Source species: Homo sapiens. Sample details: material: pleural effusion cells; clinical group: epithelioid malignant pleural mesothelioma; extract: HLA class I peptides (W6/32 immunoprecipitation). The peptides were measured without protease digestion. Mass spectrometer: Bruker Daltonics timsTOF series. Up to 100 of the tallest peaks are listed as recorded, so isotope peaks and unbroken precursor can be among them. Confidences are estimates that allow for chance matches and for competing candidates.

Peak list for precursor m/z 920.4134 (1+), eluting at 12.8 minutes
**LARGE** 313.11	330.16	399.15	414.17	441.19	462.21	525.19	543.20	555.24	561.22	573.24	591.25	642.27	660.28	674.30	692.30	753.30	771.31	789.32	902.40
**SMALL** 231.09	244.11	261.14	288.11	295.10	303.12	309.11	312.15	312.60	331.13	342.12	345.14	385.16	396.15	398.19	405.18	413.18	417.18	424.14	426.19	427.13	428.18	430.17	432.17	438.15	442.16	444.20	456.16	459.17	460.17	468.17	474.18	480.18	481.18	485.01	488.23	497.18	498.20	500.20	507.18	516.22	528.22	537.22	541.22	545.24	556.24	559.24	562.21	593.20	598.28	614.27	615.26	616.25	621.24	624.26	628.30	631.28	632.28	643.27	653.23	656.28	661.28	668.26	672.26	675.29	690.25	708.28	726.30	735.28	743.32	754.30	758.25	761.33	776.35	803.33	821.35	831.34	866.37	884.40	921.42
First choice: VETEGGSEL
Assignment confidence: 99%
Elemental formula: C37H61N9O18; Monoisotopic mass: 919.4135 Da; Precursor mass error: -8.0 ppm; Bond coverage: 8 of 8; Protein: Heterogeneous nuclear ribonucleoprotein U-like protein 1 (HNRNPUL1, Q9BUJ2); Taxon: Homo sapiens; Precursor neutral mass: 919.406 Da; Order not fixed by the main ion series: none
Explained peaks:
internal-ET: 231.09
y2: 261.14
internal-TEG: 288.11
b3: 330.16
internal-TEGG: 345.14
y4: 405.18
b4-18: 441.19
y5-18: 444.20
y5: 462.21
a5: 488.23
b5-18: 498.20
b5: 516.22
b6-18: 555.24
b6-18+i: 556.24
b6: 573.24
y6: 591.25
a7: 632.28
b7-18: 642.27
b7-18+i: 643.27
b7: 660.28
b7+i: 661.28
y7-18: 674.30
y7-18+i: 675.29
y7: 692.30
a8: 761.33
b8-18: 771.31
b8: 789.32
y8-18: 803.33
y8: 821.35
p-18: 902.40